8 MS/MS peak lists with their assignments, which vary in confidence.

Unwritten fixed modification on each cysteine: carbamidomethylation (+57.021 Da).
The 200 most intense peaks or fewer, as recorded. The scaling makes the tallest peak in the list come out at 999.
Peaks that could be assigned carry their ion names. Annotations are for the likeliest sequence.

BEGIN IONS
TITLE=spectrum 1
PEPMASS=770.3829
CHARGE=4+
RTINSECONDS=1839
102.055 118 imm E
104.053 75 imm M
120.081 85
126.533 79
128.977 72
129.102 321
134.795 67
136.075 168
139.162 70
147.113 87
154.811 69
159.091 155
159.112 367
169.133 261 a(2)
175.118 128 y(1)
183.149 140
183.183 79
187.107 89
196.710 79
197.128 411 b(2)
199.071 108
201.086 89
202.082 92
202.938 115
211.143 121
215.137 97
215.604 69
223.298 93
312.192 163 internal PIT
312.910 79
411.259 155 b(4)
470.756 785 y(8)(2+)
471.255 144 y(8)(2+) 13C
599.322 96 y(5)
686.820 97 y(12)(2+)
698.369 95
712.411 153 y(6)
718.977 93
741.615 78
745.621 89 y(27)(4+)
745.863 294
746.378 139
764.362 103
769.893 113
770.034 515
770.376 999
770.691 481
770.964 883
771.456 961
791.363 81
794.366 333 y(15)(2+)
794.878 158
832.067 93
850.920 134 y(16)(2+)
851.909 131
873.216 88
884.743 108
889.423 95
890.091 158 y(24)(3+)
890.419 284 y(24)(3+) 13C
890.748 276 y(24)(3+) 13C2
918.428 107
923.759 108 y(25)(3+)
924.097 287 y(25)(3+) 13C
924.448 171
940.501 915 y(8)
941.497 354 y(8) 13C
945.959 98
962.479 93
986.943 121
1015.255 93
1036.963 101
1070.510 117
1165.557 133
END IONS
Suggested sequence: VPITPENPCKEIIGGTSESEPMLSHTVR (90%)
Precursor mass error: -4.4 ppm
Share of listed intensity explained: 37%
Backbone bonds with an ion: 11 of 27

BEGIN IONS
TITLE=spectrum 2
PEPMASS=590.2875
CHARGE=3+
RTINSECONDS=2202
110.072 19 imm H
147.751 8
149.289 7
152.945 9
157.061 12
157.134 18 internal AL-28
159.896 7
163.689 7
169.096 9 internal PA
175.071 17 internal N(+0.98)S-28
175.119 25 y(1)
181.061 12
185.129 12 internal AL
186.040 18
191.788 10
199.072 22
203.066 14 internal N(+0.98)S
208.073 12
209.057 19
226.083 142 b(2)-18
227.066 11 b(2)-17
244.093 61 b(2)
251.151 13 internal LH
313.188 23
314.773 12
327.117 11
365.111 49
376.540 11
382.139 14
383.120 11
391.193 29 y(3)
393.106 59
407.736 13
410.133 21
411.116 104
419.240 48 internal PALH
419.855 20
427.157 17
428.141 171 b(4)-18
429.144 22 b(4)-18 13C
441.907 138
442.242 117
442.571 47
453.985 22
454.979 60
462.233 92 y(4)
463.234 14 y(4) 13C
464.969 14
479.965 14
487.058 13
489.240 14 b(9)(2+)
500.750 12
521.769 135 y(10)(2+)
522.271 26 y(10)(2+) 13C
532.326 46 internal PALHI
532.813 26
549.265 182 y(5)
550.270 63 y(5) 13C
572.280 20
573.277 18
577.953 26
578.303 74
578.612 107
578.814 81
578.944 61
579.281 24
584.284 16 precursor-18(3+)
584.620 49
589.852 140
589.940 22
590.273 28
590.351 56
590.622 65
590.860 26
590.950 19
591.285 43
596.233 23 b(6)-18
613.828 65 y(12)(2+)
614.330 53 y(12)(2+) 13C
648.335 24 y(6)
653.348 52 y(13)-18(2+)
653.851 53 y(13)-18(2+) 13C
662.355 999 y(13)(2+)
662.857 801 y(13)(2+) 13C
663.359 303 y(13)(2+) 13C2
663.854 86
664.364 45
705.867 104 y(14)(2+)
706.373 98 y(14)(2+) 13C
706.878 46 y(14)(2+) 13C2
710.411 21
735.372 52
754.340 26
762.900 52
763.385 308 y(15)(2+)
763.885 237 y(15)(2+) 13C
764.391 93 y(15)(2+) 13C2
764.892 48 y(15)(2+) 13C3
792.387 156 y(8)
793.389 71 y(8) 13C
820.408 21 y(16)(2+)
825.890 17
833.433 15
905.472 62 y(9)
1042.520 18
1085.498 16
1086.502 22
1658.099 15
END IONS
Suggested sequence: ENN(+0.98)SPALHIGSVSATDR (99%)
Precursor mass error: +1.1 ppm
Share of listed intensity explained: 68%
Backbone bonds with an ion: 13 of 16

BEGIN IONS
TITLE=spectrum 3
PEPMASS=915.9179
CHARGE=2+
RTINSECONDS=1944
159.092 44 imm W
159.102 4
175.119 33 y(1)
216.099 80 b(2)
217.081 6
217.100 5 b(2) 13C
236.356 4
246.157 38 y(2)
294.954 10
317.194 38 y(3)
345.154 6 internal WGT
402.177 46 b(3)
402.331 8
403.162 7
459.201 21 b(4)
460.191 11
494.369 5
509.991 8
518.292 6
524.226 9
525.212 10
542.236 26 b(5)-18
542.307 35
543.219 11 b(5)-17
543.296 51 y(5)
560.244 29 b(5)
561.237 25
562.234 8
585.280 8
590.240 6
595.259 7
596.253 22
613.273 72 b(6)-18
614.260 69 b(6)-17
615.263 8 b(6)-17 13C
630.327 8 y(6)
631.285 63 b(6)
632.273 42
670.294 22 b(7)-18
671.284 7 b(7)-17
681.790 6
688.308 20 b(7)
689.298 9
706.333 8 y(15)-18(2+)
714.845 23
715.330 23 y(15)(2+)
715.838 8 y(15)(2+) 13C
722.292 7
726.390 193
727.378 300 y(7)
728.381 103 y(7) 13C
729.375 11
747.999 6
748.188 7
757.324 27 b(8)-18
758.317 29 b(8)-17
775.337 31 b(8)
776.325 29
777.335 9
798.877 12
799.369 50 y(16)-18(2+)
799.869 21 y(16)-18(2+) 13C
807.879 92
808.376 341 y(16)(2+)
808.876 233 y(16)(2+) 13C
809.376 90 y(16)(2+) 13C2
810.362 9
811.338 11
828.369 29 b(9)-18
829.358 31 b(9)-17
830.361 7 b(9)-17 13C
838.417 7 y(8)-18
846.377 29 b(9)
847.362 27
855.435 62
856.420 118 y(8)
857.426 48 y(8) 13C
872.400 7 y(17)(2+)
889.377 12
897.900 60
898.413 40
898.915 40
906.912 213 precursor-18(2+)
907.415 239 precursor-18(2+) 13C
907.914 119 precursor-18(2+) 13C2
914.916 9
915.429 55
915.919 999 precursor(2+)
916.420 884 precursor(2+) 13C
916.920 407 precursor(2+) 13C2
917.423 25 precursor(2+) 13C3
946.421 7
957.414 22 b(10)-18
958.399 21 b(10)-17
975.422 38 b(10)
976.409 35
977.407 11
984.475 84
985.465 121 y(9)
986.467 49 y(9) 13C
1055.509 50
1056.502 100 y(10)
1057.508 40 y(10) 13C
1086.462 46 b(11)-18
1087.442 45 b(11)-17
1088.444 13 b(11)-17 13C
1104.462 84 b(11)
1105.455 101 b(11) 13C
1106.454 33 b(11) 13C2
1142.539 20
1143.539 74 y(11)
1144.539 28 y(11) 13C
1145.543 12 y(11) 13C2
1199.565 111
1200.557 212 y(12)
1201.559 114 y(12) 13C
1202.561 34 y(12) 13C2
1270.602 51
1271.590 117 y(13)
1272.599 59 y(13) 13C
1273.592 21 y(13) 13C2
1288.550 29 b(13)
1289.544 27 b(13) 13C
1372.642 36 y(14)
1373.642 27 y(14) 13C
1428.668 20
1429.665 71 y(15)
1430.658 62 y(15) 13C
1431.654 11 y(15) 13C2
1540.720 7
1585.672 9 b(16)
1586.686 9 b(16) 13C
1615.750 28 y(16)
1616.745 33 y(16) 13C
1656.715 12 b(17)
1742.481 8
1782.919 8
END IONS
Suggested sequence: SQWGTAGSAEEPSPQ(+0.98)AAR (99%)
Precursor mass error: +1.8 ppm
Share of listed intensity explained: 83%
Backbone bonds with an ion: 16 of 17

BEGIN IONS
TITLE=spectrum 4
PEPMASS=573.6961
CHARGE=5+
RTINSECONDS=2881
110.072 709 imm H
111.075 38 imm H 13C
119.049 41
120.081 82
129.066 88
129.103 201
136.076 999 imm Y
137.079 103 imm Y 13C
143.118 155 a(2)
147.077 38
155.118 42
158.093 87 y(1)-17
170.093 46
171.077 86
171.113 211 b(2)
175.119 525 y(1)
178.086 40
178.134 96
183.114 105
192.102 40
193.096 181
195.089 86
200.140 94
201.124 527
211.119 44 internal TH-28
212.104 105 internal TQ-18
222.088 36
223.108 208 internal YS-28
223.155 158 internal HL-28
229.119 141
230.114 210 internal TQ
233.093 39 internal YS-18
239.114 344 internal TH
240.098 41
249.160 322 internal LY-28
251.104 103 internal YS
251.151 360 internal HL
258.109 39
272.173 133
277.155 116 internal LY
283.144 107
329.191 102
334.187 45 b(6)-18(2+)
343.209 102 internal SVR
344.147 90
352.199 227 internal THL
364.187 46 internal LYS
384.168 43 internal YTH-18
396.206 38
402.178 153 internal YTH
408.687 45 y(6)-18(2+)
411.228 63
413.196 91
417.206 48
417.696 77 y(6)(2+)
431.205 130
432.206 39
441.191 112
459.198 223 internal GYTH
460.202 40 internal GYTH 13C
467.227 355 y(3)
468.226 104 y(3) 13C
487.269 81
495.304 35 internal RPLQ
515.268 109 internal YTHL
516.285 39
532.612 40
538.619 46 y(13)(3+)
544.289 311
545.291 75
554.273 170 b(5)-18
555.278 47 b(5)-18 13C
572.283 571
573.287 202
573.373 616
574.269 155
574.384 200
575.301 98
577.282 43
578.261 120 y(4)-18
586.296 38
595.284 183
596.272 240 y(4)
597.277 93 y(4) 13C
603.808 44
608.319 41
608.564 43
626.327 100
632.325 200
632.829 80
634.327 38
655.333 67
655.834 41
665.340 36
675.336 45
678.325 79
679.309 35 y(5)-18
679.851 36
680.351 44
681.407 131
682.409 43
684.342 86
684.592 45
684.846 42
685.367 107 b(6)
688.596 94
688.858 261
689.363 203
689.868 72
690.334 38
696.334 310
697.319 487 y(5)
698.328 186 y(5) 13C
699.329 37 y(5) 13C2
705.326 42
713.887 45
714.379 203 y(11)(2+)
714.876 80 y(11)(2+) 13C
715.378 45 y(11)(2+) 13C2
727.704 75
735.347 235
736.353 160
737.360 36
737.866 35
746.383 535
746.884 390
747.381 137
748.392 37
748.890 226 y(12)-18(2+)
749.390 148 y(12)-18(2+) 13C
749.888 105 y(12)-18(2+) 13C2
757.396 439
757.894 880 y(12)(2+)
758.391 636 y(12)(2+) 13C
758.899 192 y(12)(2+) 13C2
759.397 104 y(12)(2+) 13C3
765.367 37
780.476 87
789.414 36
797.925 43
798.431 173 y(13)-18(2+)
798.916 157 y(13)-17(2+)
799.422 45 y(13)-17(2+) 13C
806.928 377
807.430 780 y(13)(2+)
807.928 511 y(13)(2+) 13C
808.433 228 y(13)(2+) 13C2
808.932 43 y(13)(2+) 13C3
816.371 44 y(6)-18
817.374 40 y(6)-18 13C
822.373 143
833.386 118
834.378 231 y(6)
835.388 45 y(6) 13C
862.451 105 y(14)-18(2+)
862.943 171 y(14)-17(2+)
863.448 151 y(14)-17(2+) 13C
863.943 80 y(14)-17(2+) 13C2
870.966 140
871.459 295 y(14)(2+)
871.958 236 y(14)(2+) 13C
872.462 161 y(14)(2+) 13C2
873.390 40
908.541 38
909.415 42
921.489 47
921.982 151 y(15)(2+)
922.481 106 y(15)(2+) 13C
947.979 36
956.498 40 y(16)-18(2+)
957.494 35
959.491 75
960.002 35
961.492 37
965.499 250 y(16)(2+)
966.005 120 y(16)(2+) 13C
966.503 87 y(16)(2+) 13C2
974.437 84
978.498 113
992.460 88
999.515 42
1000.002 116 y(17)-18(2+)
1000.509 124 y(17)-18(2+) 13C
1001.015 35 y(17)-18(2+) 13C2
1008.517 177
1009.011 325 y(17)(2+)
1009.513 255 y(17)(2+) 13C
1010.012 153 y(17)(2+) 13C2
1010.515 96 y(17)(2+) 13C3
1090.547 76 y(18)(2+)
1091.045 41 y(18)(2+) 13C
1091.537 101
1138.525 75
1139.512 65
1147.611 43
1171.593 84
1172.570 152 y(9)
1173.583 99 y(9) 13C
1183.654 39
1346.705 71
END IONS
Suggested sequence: LGYTHLYSSTQVSVRPLQHTQ(+0.98)YER (70%) or LGYTHLYSSTQVSVRPLQ(+0.98)HTQYER (20%)

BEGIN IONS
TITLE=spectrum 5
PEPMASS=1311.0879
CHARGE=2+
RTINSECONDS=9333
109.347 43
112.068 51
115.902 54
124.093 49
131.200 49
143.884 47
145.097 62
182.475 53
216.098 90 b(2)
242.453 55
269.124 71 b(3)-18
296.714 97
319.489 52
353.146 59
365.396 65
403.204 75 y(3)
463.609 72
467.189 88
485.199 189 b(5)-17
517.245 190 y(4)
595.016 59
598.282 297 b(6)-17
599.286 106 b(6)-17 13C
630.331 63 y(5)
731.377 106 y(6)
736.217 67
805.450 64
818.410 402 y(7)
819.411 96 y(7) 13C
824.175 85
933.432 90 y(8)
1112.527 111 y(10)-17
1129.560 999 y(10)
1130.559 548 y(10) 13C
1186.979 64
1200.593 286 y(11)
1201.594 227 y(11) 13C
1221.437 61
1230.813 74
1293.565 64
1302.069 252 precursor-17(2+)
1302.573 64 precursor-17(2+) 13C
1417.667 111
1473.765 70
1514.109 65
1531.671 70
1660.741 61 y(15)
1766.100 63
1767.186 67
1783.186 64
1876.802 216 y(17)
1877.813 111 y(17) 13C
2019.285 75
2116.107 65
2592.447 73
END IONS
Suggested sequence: QSATNLESEEDSEAPVDSTLNNNR isolated at M+1 (90%)
Share of listed intensity explained: 68%
Backbone bonds with an ion: 11 of 23

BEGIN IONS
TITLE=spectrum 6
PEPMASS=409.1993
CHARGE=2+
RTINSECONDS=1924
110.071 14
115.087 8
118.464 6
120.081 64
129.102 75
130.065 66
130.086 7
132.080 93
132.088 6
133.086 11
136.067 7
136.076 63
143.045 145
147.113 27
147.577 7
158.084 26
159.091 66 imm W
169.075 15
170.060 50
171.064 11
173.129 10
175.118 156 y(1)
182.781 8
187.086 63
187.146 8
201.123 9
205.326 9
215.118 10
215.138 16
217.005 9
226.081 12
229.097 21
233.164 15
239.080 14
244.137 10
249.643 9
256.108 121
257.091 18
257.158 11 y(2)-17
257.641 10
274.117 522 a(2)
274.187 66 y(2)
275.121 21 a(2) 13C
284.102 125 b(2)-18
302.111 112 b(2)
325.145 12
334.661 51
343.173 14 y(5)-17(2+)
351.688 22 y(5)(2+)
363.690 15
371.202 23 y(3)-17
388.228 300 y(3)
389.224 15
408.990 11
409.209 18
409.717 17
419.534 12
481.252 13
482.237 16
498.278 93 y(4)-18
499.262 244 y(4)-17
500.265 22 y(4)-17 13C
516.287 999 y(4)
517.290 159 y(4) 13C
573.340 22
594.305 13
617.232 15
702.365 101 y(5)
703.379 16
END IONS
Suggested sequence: N(+0.98)WQNVR (99%)
Precursor mass error: -4.6 ppm
Share of listed intensity explained: 70%
Backbone bonds with an ion: 5 of 5

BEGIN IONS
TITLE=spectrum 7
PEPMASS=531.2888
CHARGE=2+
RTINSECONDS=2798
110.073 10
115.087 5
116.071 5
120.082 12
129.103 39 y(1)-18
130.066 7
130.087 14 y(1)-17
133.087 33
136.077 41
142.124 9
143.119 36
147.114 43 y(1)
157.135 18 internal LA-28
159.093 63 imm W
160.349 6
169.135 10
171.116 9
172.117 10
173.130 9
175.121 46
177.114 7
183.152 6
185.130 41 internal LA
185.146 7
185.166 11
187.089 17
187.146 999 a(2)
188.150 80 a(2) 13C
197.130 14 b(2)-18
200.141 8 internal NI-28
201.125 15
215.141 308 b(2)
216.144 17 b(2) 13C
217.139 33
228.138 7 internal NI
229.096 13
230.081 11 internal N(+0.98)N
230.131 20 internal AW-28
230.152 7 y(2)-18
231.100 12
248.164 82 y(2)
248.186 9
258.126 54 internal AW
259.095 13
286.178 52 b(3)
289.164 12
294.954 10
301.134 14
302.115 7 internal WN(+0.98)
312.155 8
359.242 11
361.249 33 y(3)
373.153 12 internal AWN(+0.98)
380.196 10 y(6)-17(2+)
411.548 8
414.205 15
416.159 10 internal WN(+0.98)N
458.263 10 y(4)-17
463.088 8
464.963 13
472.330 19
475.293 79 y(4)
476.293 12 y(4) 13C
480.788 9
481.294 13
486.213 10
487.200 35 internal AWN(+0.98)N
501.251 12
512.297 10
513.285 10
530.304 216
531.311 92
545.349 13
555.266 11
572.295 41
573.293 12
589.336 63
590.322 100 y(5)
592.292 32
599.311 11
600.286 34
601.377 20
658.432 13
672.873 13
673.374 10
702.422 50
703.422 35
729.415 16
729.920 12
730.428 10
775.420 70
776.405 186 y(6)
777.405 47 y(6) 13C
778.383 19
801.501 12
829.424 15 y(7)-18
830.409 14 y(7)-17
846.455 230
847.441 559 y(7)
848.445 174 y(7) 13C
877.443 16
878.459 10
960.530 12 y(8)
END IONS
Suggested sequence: TLAWN(+0.98)NITK (98%)
Precursor mass error: +7.3 ppm
Share of listed intensity explained: 66%
Backbone bonds with an ion: 8 of 8

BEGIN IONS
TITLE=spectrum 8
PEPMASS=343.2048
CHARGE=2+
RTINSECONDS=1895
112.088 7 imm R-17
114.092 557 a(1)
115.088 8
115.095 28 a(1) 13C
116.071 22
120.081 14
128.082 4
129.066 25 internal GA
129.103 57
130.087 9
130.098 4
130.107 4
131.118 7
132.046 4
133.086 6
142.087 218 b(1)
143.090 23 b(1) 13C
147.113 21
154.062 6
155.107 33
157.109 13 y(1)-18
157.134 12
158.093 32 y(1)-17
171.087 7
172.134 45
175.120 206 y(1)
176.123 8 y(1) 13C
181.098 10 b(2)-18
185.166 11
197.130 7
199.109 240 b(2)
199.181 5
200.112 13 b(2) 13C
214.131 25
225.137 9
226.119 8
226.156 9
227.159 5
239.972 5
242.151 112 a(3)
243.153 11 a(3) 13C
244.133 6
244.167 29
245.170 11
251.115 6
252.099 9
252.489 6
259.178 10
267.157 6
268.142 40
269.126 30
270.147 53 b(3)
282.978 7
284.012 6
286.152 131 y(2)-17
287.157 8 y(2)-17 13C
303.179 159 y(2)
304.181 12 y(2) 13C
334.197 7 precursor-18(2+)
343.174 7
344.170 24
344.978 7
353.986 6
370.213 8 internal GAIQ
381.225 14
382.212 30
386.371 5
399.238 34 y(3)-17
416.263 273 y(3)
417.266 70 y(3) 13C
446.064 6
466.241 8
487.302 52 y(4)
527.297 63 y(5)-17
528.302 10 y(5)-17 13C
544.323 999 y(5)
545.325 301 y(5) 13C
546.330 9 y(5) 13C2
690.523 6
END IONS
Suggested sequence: (+42.01)-VGAIQR (98%)
Precursor mass error: +4.6 ppm
Share of listed intensity explained: 85%
Backbone bonds with an ion: 5 of 5

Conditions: Sample source (organism): Homo sapiens. Digestion of the proteins employed trypsin. The peptide ions were fragmented by HCD.